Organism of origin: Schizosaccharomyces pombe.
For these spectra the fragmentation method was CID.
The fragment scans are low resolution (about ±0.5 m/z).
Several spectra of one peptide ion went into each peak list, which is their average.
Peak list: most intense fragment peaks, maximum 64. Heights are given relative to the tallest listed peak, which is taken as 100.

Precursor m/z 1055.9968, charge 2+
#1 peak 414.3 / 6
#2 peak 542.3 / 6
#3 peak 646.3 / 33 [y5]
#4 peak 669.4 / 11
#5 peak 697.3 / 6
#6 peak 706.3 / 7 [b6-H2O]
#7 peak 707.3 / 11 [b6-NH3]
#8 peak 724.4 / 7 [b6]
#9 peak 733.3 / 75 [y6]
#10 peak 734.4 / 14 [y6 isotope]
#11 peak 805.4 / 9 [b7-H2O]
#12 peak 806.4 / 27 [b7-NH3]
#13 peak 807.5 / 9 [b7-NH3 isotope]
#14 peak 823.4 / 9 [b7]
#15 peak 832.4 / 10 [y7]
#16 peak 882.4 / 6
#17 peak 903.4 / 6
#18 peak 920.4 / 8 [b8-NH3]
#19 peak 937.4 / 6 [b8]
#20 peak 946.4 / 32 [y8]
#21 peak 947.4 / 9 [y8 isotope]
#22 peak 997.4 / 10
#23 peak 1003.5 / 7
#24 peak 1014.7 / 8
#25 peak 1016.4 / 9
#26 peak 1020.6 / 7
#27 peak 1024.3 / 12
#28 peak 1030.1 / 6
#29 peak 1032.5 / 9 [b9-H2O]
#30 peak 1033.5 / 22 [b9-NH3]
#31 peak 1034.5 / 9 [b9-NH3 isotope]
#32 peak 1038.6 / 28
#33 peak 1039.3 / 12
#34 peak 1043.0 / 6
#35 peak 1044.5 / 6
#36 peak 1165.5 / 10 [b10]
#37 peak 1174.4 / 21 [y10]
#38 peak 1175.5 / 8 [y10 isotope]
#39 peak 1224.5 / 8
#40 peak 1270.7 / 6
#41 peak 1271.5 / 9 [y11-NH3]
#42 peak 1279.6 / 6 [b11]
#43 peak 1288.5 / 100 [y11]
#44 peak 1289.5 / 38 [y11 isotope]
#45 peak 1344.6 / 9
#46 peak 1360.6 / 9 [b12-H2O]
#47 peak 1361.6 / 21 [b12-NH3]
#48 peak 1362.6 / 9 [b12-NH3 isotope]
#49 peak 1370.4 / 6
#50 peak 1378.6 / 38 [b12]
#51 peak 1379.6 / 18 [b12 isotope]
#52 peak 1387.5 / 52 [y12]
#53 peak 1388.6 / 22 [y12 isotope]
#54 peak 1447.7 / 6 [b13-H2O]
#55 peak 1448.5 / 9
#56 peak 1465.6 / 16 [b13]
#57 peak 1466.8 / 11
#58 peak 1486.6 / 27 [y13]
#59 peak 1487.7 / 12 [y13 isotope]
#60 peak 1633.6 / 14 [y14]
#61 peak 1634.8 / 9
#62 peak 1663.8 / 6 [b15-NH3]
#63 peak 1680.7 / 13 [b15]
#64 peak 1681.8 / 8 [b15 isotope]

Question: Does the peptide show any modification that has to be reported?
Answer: Yes, as follows: oxidation on M17.

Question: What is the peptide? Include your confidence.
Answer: YNSLFVVNIDNVSSQQM[Oxidation]H, probability 99%

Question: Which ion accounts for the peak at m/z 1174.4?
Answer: m/z 1174.4 is labelled y10, which refers to the last 10 residues (IDNVSSQQMH), charge 1+.

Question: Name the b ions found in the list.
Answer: b6, b7, b8, b10, b11, b12, b13 and b15.

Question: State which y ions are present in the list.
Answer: y5, y6, y7, y8, y10, y11, y12, y13 and y14.

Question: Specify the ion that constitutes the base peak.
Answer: Identity of m/z 1288.5: y11 - the last 11 residues (NIDNVSSQQMH), charge 1+.